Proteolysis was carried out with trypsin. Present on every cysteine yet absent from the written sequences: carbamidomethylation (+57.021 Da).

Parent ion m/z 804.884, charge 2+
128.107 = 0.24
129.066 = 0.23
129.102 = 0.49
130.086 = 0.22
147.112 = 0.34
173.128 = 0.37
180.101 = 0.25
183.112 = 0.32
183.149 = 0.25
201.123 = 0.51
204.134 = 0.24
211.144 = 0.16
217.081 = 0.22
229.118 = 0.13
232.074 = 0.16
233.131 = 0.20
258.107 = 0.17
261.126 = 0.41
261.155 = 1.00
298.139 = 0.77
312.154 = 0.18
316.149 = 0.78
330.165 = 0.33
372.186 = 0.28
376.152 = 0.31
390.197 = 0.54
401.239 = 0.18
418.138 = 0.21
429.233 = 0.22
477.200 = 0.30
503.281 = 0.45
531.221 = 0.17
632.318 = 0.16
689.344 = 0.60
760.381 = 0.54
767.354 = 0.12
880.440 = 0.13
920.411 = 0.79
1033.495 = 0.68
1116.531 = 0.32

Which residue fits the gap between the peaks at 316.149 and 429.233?
The step is 113.084; leucine or isoleucine (L/I) has residue mass 113.084 and matches it.

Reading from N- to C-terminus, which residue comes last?
Residue: lysine (K).

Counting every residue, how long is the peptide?
Peptide length = 15 residues.

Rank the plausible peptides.
VTDLM(ox)LCAGELEGGK
Estimated confidence: almost certain, 99%

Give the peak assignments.
int AG (129.066), y1-18 (129.102), y1-17 (130.086), y1 (147.112), a2 (173.128), b2-18 (183.112), b2 (201.123), y2 (204.134), int TD (217.081), int DL (229.118), int CA (232.074), int LM(ox)-28 (233.131), int AGE (258.107), int LM(ox) (261.126), y3 (261.155), b3-18 (298.139), int TDL-18 (312.154), b3 (316.149), int TDL (330.165), y4-18 (372.186), int DLM(ox) (376.152), y4 (390.197), a4 (401.239), int CAGE (418.138), b4 (429.233), int TDLM(ox) (477.200), y5 (503.281), y6 (632.318), y8 (760.381), b8 (920.411), y10 (1033.495), y11-64 (1116.531)

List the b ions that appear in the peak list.
b2, b3, b4 and b8.

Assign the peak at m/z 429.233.
You are looking at b4 at m/z 429.233, which corresponds to the first 4 residues (VTDL), charge 1+.

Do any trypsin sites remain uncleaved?
None.